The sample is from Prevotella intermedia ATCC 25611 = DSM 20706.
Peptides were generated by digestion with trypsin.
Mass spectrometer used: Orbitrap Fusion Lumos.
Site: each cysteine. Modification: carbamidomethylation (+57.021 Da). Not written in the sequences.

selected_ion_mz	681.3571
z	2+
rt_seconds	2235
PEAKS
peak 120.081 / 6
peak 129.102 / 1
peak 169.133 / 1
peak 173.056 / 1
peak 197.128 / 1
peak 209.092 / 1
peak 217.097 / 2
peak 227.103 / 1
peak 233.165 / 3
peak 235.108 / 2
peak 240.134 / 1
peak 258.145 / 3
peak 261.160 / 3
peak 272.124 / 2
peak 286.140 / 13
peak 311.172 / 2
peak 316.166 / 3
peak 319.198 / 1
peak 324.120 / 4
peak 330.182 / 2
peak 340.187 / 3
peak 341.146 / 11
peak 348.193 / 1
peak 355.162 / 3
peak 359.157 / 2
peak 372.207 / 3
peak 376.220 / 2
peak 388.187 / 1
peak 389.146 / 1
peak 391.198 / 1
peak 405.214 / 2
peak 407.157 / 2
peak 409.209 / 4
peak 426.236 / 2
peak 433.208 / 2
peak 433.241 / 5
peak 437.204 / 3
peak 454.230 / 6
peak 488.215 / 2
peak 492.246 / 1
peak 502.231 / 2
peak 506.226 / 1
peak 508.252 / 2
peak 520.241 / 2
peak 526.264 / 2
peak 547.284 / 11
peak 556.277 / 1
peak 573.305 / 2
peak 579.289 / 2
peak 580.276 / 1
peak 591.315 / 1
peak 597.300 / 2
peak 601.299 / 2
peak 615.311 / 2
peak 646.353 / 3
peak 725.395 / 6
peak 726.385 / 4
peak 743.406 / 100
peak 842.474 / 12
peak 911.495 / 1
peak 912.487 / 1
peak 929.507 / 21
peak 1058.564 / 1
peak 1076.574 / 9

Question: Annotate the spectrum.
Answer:
  319.198 y3+
  376.220 y4+
  433.241 y5+
  547.284 y6+
  646.353 y7+
  743.406 y8+
  372.207 y8++
  842.474 y9+
  929.507 y10+
  1076.574 y11+
  173.056 b2+
  286.140 b3+
  433.208 b4+
  520.241 b5+
  129.102 y1-H2O+
  725.395 y8-H2O+
  726.385 y8-NH3+
  911.495 y10-H2O+
  912.487 y10-NH3+
  1058.564 y11-H2O+
  502.231 b5-H2O+
  601.299 b6-H2O+
  258.145 a3+
  405.214 a4+
  492.246 a5+
  169.133 int. VP-CO
  197.128 int. VP
  217.097 int. FS-H2O
  233.165 int. IF-CO
  235.108 int. FS
  261.160 int. IF
  311.172 int. PVN
  330.182 int. IFS-H2O
  348.193 int. IFS
  526.264 int. PVNGGT
  120.081 imm(F)

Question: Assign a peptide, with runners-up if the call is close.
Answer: GDIFSVPVNGGTAK
Confidence in the match: high
Other contenders: n/a